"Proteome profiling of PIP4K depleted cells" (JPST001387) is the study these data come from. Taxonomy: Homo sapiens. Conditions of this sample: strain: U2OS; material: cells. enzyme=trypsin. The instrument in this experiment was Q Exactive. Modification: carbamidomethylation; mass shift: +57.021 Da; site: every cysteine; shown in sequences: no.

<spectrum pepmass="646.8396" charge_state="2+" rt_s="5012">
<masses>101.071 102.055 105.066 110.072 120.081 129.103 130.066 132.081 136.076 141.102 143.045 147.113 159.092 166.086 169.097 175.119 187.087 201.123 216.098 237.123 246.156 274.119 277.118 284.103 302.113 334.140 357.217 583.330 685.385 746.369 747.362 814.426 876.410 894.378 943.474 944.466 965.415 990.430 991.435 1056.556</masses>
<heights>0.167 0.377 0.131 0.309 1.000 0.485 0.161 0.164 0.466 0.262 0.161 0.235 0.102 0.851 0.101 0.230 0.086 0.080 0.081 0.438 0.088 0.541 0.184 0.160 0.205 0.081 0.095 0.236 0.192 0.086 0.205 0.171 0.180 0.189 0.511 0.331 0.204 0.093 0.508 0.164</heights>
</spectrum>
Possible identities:
  KVESLQEEIAF, 99%
Elemental formula: C58H93N13O20
Monoisotopic mass: 1291.6660 Da
Cleavages seen: 6 of 10
Protein match: Vimentin (VIM, P08670)
Location: 223-233
Residues whose order the peaks leave open: K1-E3, S4-Q6
Identified fragments: immonium Q (101.07), immonium E (102.06), immonium F (120.08), y1 (166.09), y2 (237.12), b3 (357.22), b6 (685.39), b7 (814.43), b8 (943.47), b9 (1056.56)